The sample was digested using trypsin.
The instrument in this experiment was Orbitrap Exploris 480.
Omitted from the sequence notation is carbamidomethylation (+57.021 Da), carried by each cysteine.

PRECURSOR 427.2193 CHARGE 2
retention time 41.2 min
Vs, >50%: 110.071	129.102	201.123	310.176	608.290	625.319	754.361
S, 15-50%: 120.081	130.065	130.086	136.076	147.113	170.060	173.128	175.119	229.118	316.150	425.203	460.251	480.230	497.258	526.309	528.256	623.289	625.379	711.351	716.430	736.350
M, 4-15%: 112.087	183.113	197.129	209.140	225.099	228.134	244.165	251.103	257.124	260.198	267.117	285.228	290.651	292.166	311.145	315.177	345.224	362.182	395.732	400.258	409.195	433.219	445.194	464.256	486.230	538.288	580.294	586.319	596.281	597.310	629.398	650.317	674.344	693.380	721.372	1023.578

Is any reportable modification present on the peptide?
Negative.

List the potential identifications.
VESIDYK - firm, 99%

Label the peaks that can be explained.
147.113 [y1] | 310.176 [y2] | 425.203 [y3] | 538.288 [y4] | 625.319 [y5] | 754.361 [y6] | 229.118 [b2] | 316.150 [b3] | 129.102 [y1-18] | 130.086 [y1-17] | 292.166 [y2-18] | 608.290 [y5-17] | 736.350 [y6-18] | 201.123 [a2] | 445.194 [int ESID] | 136.076 [Y immonium]

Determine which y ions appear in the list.
y1, y2, y3, y4, y5 and y6.

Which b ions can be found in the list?
b2 and b3.

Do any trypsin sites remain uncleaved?
Zero missed sites.